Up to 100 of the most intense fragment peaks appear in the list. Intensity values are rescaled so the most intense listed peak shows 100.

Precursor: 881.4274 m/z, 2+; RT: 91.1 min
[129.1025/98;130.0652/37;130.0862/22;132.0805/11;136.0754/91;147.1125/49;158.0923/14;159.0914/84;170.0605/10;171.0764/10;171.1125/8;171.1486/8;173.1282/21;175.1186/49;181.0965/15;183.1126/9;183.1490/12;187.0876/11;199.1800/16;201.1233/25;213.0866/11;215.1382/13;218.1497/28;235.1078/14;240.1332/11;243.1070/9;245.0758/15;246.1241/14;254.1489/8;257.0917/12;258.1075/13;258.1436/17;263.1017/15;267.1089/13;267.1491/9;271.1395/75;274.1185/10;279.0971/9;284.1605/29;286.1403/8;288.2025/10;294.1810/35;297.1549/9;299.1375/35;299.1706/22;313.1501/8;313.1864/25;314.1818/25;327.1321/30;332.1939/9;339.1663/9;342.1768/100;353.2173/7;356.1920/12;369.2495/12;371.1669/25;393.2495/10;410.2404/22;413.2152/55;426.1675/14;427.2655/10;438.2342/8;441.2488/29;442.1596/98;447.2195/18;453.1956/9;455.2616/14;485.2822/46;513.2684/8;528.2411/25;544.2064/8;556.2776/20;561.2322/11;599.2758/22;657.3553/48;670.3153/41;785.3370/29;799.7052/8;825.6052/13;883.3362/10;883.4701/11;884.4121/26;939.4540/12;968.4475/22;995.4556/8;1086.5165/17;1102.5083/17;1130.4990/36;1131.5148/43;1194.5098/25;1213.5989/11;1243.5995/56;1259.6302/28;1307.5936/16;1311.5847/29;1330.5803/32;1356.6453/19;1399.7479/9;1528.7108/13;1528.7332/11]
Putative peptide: GVNAIIYM[Oxidation]VDAADHEK
Confidence: 0.99
Modified residues: oxidation on M8
Calculated mass: 1760.8403 Da
Cleavages seen: 11 of 15
Taxon: Schistosoma mansoni
Residues whose order the peaks leave open: G1-N3, Y7-M8, H14-E15
Peak labels: a2 (129.1025), y1-17 (130.0862), immonium Y (136.0754), y1 (147.1125), internal DAA (258.1075), y2-18 (258.1436), b3 (271.1395), internal VDA (286.1403), internal NAI (299.1706), a4 (314.1818), b4 (342.1768), y3 (413.2152), a5 (427.2655), b5-17 (438.2342), b5 (455.2616), y4 (528.2411), y5 (599.2758), y6 (670.3153), y7 (785.3370), y8 (884.4121), y10 (1194.5098), y11-64 (1243.5995), y11 (1307.5936)

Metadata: Species sampled: Schistosoma mansoni. Sample details: material: male posterior third (back end); time: adult, 45 days after mouse infection; sex: male. Protein cleavage by trypsin.